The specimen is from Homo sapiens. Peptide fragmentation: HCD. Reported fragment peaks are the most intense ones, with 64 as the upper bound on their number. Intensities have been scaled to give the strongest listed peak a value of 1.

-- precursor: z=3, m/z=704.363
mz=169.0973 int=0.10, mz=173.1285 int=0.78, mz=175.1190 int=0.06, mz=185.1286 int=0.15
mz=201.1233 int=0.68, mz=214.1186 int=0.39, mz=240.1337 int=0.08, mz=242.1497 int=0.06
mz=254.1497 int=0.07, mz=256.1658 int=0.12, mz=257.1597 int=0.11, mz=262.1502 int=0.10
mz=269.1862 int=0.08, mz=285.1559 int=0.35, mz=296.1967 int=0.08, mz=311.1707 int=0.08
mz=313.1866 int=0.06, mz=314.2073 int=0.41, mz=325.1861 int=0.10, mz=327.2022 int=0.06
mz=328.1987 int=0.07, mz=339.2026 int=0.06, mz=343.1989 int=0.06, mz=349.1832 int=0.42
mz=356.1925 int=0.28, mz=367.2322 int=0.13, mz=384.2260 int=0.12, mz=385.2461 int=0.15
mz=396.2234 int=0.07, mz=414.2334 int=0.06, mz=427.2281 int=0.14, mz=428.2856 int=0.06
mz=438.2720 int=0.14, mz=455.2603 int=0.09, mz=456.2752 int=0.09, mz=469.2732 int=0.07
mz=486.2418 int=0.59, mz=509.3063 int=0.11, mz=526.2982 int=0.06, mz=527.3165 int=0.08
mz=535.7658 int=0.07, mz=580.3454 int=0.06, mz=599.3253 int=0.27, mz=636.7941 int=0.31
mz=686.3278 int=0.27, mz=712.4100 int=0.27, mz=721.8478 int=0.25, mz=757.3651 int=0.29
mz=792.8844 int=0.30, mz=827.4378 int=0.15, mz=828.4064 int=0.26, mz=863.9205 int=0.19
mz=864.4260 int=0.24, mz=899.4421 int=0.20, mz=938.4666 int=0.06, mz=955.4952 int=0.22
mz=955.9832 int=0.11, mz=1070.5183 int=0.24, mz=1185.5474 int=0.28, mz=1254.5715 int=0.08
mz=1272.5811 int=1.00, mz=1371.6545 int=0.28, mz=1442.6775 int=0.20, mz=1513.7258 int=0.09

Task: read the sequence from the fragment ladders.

Precursor: m/z 704.363; charge: 3+; neutral mass: 2110.067 Da.

y-ion ladder, read starting at the C-terminus, from H2O plus a proton (19.018):
y1 175.1190: +156.1012 = R
y2 262.1502: +87.0312 = S
y3 349.1832: +87.0330 = S
y4 486.2418: +137.0586 = H
y5 599.3253: +113.0835 = L/I
y6 712.4100: +113.0847 = L/I
y7 827.4378: +115.0278 = D
y8 955.4952: +128.0574 = Q
y9 1070.5183: +115.0231 = D
y10 1185.5474: +115.0291 = D
y11 1272.5811: +87.0337 = S
y12 1371.6545: +99.0734 = V
y13 1442.6775: +71.0230 = A
y14 1513.7258: +71.0483 = A
Last y ion to MH+: 597.35 = unidentified residues

b series read N-terminus first; origin at a proton (1.007):
b2 201.1233: +200.1160 = a gap consistent with L/I + S, or T + V
b3 314.2073: +113.0840 = L/I
b4 385.2461: +71.0388 = A
b6 527.3165: +142.0704 = tentatively A + A

b 527.3165 plus y 1513.7258 differs from the neutral mass plus two protons by 71.04 = A

Putting the steps together: [200.1160 Da]LA[142.0704 Da]AAAVSDDQDLLHSSR. This is not a full sequence. L stands for leucine or isoleucine, which have the same mass.

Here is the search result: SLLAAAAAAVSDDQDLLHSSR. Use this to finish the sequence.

SL weighs 200.116, for the gap of 200.1160.
AA weighs 142.074, for the gap of 142.0704.
Peptide mass: 2110.065 Da (calculated).

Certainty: 99%
Annotation: 175.1190 [y1+ +R] | 262.1502 [y2+ +S] | 349.1832 [y3+ +S] | 486.2418 [y4+ +H] | 599.3253 [y5+ +L] | 712.4100 [y6+ +L] | 827.4378 [y7+ +D] | 955.4952 [y8+ +Q] | 1070.5183 [y9+ +D] | 535.7658 [y9++] | 1185.5474 [y10+ +D] | 1272.5811 [y11+ +S] | 636.7941 [y11++] | 1371.6545 [y12+ +V] | 686.3278 [y12++] | 1442.6775 [y13+ +A] | 721.8478 [y13++] | 1513.7258 [y14+ +A] | 757.3651 [y14++] | 792.8844 [y15++ +A] | 828.4064 [y16++ +A] | 863.9205 [y17++ +A] | 899.4421 [y18++ +A] | 955.9832 [y19++ +L] | 201.1233 [b2+ +SL] | 314.2073 [b3+ +L] | 385.2461 [b4+ +A] | 527.3165 [b6+ +AA] | 938.4666 [y8-NH3+] | 1254.5715 [y11-H2O+] | 296.1967 [b3-H2O+] | 367.2322 [b4-H2O+] | 438.2720 [b5-H2O+] | 509.3063 [b6-H2O+] | 580.3454 [b7-H2O+] | 173.1285 [a2+] | 185.1286 [internal-LA] | 214.1186 [internal-AAA] | 242.1497 [internal-AAV] | 256.1658 [internal-LAA] | 285.1559 [internal-AAAA] | 313.1866 [internal-AAAV] | 327.2022 [internal-LAAA] | 864.4260 [y17++ isotope]